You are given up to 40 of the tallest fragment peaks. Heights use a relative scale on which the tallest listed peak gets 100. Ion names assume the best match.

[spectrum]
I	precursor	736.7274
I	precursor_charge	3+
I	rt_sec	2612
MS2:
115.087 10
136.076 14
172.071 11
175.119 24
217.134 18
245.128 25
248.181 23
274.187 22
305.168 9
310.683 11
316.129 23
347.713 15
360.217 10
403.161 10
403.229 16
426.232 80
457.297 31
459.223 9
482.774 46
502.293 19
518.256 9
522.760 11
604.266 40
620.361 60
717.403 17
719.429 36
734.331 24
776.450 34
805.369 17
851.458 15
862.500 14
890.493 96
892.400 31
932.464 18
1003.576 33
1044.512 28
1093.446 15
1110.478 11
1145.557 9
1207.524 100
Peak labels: 172.071 = int(GGG) | 175.119 = y1 | 305.168 = b5^2+ | 426.232 = b7^2+ | 482.774 = b8^2+ | 522.760 = y10^2+ | 717.403 = y7 | 851.458 = b7 | 1044.512 = y10 | 1145.557 = y11
Best hit: (tmt)-AHGGGIELVTPDDGPGALFR, probability 90%
Modifications: a TMT 6/10/11-plex tag on the N-terminus | Molecular formula: C95[13C]4H155N26[15N]O30 | Intensity explained: 24% | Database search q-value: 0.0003 | Source protein: histidine kinase (E8L03_01605, A0ABX6NAS9) | Protein positions: 559-578 | Observed mass: 2207.160 Da | Order not shown by the fragments: A1-G5, I6-E7, P11-D13, G14-F19

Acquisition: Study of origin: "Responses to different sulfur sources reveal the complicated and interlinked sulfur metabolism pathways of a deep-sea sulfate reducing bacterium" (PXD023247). Sampled organism(s): Oceanidesulfovibrio marinus. Recorded for this sample: run type: fraction series; strain: CS1; material: cells. Protein cleavage by trypsin. Precursors were fragmented using HCD; instrument: Q Exactive Plus.